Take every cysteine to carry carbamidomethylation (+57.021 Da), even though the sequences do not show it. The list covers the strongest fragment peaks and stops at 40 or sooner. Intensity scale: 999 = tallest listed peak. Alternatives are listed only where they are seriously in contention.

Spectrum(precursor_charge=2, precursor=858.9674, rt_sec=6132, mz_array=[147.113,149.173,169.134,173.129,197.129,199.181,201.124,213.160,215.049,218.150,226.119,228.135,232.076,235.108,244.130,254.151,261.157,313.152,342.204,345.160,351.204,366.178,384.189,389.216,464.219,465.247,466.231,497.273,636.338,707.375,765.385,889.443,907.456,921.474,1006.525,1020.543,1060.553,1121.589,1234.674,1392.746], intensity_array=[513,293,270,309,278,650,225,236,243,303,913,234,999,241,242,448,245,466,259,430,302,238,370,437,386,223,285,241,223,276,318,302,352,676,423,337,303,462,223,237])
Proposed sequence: VPQSALTVGVSTIMDAK
Confidence: 98%
Alternatives: none
PTMs: none | Calculated mass: 1715.9128 Da | Precursor mass error: +4.4 ppm | Matched intensity: 48% | Bonds covered: 10 of 16 | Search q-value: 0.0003 | Observed mass: 1715.920 Da | Residues the ladder does not order: V1-P2, S4-A5, G9-V10, S11-I13, M14-D15
Annotated peaks: 147.11 -> y1 | 218.15 -> y2 | 464.22 -> y4 | 765.39 -> y7 | 921.47 -> y9 | 1020.54 -> y10 | 1121.59 -> y11 | 1234.67 -> y12 | 1392.75 -> y14 | 197.13 -> b2 | 201.12 -> y2-NH3 | 465.25 -> b5-H2O | 466.23 -> b5-NH3 | 169.13 -> a2 | 226.12 -> int GVS-H2O | 244.13 -> int GVS | 313.15 -> int PQS | 384.19 -> int PQSA | 497.27 -> int PQSAL

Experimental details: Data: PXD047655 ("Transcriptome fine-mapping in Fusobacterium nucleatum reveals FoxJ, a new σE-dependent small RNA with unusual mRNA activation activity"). Material from Fusobacterium nucleatum subsp. nucleatum ATCC 23726 was analysed. Proteolysis was carried out with trypsin. The instrument in this experiment was Orbitrap Fusion; ions were fragmented by HCD.